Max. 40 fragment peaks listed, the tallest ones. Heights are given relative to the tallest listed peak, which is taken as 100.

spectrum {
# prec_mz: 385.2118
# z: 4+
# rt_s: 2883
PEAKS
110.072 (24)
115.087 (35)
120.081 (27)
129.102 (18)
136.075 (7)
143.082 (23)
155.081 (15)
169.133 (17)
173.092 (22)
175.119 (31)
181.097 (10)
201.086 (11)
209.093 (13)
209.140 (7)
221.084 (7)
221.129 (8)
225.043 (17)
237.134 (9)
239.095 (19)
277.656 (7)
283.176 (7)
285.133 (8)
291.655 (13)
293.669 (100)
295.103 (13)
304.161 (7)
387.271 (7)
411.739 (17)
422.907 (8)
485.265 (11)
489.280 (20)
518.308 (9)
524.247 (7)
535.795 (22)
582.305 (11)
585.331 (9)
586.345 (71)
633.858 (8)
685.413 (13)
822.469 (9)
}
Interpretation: AAEPVTFHVPWKR
Chance of being right: 99%
Elemental formula: C73H108N20O17
Mass error: -1.3 ppm
Intensity explained: 52%
Cleavages seen: 8 of 12
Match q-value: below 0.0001
Protein match: Uncharacterized protein C9orf40 (C9orf40, Q8IXQ3)
Position in protein: 6-18
Protein's organism: Homo sapiens
Measured neutral mass: 1536.818 Da
Order not shown by the fragments: T6-F7, P10-K12
Ion assignments:
ion	m/z
y4	586.345
a2	115.087
y1	175.119
imm. F	120.081
imm. H	110.072
b2	143.082
y8 2+	535.795
internal-AE-CO	173.092
y6 2+	411.739
y5	685.413
internal-PVTFH	582.305
internal-AE	201.086
y9 2+	585.331
internal-HV	237.134
y6	822.469
y10 3+	422.907
y10 2+	633.858
internal-FH	285.133
internal-HV-CO	209.140

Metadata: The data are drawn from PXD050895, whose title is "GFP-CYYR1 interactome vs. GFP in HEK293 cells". The sample under study is from Homo sapiens. Cleaved with trypsin. The peptide ions were fragmented by HCD; the mass spectrometer was Q Exactive HF-X.